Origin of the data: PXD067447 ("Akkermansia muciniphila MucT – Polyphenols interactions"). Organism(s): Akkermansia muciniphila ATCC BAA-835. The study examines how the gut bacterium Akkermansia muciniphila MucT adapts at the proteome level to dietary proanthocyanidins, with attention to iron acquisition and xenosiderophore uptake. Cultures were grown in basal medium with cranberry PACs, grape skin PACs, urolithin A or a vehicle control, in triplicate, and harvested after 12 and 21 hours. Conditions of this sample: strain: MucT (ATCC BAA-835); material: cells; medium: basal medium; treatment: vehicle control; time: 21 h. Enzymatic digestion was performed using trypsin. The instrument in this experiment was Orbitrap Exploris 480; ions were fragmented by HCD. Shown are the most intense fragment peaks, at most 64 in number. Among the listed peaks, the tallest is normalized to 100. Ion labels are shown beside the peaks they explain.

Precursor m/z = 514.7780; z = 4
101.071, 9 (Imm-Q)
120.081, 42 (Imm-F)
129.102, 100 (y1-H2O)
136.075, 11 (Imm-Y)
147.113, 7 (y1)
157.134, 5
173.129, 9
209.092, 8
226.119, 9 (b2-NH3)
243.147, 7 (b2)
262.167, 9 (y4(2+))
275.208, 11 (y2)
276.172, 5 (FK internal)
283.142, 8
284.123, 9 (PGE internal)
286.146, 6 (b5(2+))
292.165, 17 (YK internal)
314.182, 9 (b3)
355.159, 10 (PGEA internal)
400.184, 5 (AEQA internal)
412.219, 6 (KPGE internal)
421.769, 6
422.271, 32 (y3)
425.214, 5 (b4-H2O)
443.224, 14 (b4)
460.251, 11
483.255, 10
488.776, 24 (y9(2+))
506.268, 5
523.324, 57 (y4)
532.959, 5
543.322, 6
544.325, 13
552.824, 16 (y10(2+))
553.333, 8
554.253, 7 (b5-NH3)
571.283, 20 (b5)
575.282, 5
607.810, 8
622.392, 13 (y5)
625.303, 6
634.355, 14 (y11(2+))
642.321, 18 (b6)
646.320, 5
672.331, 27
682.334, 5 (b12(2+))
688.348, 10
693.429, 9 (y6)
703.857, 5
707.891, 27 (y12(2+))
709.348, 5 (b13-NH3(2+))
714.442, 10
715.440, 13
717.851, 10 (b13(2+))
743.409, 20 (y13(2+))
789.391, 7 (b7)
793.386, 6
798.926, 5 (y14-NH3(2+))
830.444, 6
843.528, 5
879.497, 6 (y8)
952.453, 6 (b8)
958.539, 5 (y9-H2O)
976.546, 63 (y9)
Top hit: NKAEQAFYKPGEAVTFKK - 99%
Molecular formula: C95H146N24O27 | Cleavages seen: 15 of 17 | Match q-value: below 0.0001 | Residues whose order the peaks leave open: N1-K2, G11-E12